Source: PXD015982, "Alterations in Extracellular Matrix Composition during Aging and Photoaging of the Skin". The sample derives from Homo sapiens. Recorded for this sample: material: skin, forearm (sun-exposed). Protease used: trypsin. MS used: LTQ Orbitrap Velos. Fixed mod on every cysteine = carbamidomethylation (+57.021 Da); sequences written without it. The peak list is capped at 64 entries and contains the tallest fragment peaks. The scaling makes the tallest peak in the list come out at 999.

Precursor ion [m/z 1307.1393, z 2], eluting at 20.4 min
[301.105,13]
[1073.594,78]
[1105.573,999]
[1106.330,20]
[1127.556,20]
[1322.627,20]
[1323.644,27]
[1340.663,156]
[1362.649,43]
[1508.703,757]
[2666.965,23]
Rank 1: none found
Observed mass: 2612.264 Da